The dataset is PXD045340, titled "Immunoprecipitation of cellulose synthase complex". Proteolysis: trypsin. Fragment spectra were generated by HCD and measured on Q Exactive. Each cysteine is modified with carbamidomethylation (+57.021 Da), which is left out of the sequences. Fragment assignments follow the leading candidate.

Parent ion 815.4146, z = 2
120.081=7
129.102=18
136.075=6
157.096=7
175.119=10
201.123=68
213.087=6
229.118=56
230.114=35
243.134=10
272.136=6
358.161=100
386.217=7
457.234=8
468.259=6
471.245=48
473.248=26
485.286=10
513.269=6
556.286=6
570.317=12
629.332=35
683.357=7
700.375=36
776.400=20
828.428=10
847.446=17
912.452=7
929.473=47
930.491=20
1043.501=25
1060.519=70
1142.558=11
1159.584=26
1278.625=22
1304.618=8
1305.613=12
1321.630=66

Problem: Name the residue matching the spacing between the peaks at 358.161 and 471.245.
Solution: Peak-to-peak difference 113.084; matches leucine or isoleucine (L/I), residue mass 113.084.

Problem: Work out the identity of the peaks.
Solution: internal GV-CO (129.102), internal GV (157.096), a2 (201.123), y2-NH3 (213.087), b2 (229.118), y2 (230.114), internal IE (243.134), b3 (358.161), y3 (386.217), b4 (471.245), y4 (473.248), b5 (570.317), y6 (629.332), b6-H2O (683.357), y7 (700.375), y8 (828.428), b8-H2O (912.452), y9 (929.473), y10-NH3 (1043.501), y10 (1060.519), y11-NH3 (1142.558), y11 (1159.584)

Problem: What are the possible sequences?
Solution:
1. DIELVMTQAGVSRPN (prob. 0.99)

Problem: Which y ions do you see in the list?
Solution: y2, y3, y4, y6, y7, y8, y9, y10 and y11.

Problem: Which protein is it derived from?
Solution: Nascent polypeptide-associated complex subunit alpha-like protein 1 (At3g12390, Q9LHG9), residues 168 to 182 (shared; other genes: 1).

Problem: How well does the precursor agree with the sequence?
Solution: Theoretical m/z 815.4169; mass error -2.8 ppm.

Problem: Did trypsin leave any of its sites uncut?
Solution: Missed sites: 0.